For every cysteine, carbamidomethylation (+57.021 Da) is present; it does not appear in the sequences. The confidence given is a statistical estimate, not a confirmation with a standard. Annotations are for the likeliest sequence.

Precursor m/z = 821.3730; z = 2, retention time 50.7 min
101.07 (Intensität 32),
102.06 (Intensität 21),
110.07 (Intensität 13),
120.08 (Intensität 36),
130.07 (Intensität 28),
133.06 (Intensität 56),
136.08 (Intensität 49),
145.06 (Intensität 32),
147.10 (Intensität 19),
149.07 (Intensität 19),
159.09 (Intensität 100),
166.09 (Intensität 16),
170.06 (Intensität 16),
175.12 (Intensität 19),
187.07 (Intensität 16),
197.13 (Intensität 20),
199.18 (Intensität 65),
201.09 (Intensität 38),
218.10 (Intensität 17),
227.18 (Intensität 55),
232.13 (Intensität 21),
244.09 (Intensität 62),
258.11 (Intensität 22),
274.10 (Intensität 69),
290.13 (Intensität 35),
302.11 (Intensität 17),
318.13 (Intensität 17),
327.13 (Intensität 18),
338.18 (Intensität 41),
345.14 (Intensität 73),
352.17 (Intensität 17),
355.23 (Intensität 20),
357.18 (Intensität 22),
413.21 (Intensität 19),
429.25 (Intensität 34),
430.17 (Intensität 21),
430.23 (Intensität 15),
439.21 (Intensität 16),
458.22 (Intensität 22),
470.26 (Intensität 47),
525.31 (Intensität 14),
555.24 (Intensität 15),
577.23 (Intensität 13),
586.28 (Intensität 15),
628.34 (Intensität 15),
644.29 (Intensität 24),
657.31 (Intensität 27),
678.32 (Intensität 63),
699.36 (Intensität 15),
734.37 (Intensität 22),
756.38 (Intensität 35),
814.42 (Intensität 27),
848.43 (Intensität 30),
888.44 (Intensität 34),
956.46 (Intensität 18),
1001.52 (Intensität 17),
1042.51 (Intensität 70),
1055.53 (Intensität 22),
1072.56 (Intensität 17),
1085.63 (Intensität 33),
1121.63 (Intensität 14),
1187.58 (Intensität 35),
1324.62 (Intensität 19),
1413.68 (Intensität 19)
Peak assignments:
- 175.12: y1 +R
- 338.18: y2 +Y
- 678.32: y5 +PQD
- 848.43: y7 +GI
- 1324.62: y11
- 318.13: b2 +WM
- 290.13: a2
- 101.07: imm(Q)
- 120.08: imm(F)
- 136.08: imm(Y)
- 159.09: imm(W)
Best hit: WMFDDVGIPQDYR - 0.75
Precursor neutral mass: 1640.731 Da

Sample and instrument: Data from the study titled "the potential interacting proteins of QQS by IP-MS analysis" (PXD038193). The analysed material came from Arabidopsis thaliana. Experimental condition: material: anthers; time: flower stage 12-15; genotype: QQS overexpression (35S:QQS-GFP); extract: anti-GFP immunoprecipitation. Cleavage enzyme: trypsin. Spectra from LTQ, fragmentation method HCD.